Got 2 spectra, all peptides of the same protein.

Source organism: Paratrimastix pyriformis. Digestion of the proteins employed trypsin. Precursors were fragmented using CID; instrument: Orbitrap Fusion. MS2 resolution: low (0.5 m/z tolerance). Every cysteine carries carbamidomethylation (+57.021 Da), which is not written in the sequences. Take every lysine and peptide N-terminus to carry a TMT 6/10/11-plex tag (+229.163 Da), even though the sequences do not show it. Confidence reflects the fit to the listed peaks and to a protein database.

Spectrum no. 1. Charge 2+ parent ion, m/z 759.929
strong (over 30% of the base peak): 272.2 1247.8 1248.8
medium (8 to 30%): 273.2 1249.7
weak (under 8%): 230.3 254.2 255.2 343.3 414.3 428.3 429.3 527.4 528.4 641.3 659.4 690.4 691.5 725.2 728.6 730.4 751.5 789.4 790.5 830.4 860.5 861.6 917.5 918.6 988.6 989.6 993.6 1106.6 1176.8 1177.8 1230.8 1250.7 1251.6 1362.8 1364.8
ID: LALYVAGAGSDPR (confident, 99%)
Matched peaks: 272.2 y2+, 1247.8 b11+, 641.3 y7-H2O+, 527.4 b3+, 860.5 b6+, 690.4 b4+, 789.4 b5+, 414.3 b2+, 988.6 b8+

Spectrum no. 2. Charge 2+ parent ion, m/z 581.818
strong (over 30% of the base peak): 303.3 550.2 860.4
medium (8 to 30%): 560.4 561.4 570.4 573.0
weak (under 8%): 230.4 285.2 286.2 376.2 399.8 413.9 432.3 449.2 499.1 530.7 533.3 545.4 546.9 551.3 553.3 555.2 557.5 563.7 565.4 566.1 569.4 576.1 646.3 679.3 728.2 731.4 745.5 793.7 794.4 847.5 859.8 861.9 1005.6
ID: SDLTVDQR (fairly confident, 95%)
Matched peaks: 860.4 b6+, 303.3 y2+, 573.0 precursor-H2O++, 286.2 y2-NH3+, 731.4 y6+, 432.3 b2+, 545.4 b3+, 285.2 y2-H2O+, 745.5 b5+

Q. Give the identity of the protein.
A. Malic enzyme (PAPYR_8487, A0ABQ8UD51).

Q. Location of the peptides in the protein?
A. LALYVAGAGSDPR (106-118), SDLTVDQR (278-285).

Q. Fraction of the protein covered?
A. Residues covered: 21; residues in the protein: 487; coverage: 4%.